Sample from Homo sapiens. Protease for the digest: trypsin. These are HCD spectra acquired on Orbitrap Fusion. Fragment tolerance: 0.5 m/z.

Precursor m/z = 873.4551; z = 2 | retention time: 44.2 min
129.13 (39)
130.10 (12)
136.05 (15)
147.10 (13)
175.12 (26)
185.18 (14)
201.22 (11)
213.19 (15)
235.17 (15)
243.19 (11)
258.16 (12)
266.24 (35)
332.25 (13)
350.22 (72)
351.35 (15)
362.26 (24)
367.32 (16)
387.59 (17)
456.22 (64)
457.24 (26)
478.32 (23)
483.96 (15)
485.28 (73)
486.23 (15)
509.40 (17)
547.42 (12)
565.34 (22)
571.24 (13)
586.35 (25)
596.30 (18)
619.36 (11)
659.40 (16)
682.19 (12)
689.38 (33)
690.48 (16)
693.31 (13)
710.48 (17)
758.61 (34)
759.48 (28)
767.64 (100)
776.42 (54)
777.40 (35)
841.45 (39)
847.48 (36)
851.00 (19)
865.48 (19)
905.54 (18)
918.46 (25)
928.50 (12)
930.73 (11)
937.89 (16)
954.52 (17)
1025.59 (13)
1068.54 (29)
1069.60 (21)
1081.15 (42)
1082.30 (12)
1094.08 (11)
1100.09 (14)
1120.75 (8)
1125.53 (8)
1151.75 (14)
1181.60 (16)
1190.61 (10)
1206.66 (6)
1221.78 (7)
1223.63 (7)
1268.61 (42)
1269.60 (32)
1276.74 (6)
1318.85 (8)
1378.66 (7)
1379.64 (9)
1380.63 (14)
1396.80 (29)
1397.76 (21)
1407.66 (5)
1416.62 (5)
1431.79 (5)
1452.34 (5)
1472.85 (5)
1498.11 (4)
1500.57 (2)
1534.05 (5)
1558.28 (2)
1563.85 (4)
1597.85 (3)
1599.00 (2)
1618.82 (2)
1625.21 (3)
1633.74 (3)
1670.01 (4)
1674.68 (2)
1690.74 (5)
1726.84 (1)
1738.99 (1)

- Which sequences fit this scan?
  IVHQSLNIMNSFSQK
Match confidence: high, 99%
Next best: n/a

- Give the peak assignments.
  y1-H2O 129.13; y1 147.10; a2 185.18; b2 213.19; y2-NH3 258.16; b3-H2O 332.25; b3 350.22; b3 iso1 351.35; y3 362.26; b4 478.32; y4 509.40; b5-H2O 547.42; b5 565.34; y5 596.30; b11^2 619.36; y6-NH3 693.31; y6 710.48; y13-H2O^2 758.61; y13^2 767.64; y7 841.45; b8 905.54; y8 954.52; y9 1068.54; y9 iso1 1069.60; y10 1181.60; y11 1268.61; y11 iso1 1269.60; y12-H2O 1378.66; y12 1396.80; y12 iso1 1397.76

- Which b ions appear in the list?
  b2, b3, b4, b5, b8 and b11.